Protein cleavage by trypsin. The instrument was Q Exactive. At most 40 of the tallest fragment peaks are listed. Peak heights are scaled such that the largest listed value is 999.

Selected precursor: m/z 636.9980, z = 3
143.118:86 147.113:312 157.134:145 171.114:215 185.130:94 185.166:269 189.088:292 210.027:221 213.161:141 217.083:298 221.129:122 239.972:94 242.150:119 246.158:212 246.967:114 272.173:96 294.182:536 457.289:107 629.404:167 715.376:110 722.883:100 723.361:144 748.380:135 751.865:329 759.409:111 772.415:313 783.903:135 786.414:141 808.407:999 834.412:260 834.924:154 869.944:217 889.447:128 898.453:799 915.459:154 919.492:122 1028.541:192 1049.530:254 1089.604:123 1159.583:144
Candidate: LGATAVAVQLPIGAEADFK + a potassium ion in place of a proton (+37.956 Da) (site open) (0.30); or other (0.70)
Observed mass: 1907.972 Da
Explained peaks: y18++ = 898.453; y2 = 294.182; y1 = 147.113; y17++ = 869.944; b2 = 171.114; y14++ = 748.380; y15++ = 783.903; y18-H2O++ = 889.447; b3 = 242.150; a2 = 143.118